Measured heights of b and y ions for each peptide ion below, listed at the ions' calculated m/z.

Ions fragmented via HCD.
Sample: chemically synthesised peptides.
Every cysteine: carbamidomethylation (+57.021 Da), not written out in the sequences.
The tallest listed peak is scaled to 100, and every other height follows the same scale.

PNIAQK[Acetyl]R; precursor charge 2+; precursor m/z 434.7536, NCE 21
175.119 6 y1
212.103 88 b2
272.664 1 y4^2
325.187 36 b3
329.206 1 y5^2
345.224 9 y2
386.227 5 y6^2
396.224 11 b4
473.283 35 y3
524.283 4 b5
544.320 100 y4
657.404 77 y5
694.388 2 b6
771.447 53 y6

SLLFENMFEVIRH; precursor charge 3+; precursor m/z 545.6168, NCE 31
156.077 49 y1
201.123 100 b2
312.178 36 y2
314.207 12 b3
400.724 4 y6^2
425.262 27 y3
523.266 21 y8^2
524.330 33 y4
587.787 38 y9^2
653.373 54 y5
661.322 89 y10^2
717.864 73 y11^2
800.441 70 y6
931.482 30 y7
1045.525 35 y8
1174.567 26 y9

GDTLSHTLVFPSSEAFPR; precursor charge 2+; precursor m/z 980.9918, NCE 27
175.119 10 y1
272.172 11 y2
274.103 10 b3
387.187 5 b4
419.240 5 y3
490.277 9 y4
611.278 20 b6
712.326 36 b7
744.386 32 y13^2
787.902 10 y14^2
825.410 36 b8
890.437 89 y8
894.968 21 y16^2
924.479 55 b9
1037.505 100 y9
1071.547 32 b10
1136.573 55 y10
1249.658 40 y11
1350.705 39 y12
1487.764 11 y13
1574.796 6 y14

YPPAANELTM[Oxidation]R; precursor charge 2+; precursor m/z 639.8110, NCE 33
175.119 7 y1
261.123 30 b2
358.176 3 b3
423.202 4 y3
429.213 3 b4
500.250 3 b5
509.753 27 y9^2
536.286 7 y4
558.279 100 y10^2
665.329 4 y5
779.372 8 y6
850.409 12 y7
921.446 12 y8
1018.499 89 y9

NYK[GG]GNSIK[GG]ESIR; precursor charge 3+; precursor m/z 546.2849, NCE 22
175.119 4 y1
278.114 14 b2
288.203 3 y2
373.711 30 y5^2
375.235 9 y3
430.253 9 y6^2
446.220 3 b7^2
473.769 11 y7^2
504.278 25 y4
520.251 17 b3
530.791 3 y8^2
559.302 39 y9^2
567.289 13 b8^2
631.810 5 b9^2
680.371 100 y10^2
691.316 5 b5
746.416 44 y5
761.902 22 y11^2
778.348 11 b6
891.432 7 b7